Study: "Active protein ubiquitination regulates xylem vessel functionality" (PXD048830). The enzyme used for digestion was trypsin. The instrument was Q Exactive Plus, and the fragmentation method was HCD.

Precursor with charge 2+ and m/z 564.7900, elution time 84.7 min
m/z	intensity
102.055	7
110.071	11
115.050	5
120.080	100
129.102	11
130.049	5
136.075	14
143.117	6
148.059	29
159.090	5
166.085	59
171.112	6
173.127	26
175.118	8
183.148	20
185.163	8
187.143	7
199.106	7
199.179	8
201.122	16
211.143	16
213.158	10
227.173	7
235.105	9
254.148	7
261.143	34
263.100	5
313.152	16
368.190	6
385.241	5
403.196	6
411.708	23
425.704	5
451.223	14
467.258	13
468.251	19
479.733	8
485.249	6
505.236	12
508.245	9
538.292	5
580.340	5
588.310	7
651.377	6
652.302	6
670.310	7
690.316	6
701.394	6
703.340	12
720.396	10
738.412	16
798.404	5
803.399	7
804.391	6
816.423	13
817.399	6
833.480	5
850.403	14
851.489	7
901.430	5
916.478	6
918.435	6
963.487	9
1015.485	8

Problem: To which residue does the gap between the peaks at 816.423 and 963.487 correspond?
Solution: A gap of 147.064 fits phenylalanine (F), residue mass 147.068.

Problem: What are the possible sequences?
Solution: LPTFK[+114.0429]DFF - 99%

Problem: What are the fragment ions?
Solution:
m/z 120.080: immonium F
m/z 166.085: y1
m/z 183.148: a2
m/z 211.143: b2
m/z 313.152: y2
m/z 505.236: int(FK[+114.0429]D)
m/z 508.245: y7^2+
m/z 588.310: int(PTFK[+114.0429])
m/z 652.302: y4-H2O
m/z 670.310: y4
m/z 701.394: b5
m/z 703.340: int(PTFK[+114.0429]D)
m/z 798.404: b6-H2O
m/z 816.423: b6
m/z 850.403: int(PTFK[+114.0429]DF)
m/z 918.435: y6
m/z 963.487: b7
m/z 1015.485: y7

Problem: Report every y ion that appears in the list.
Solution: y1, y2, y4, y6 and y7.

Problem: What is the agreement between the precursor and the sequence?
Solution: Expected m/z 564.7898; deviation +0.3 ppm.

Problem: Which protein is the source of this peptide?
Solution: Probable desiccation-related protein LEA14 (LEA14, O03983), residues 144 to 151.

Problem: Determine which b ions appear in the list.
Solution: b2, b5, b6 and b7.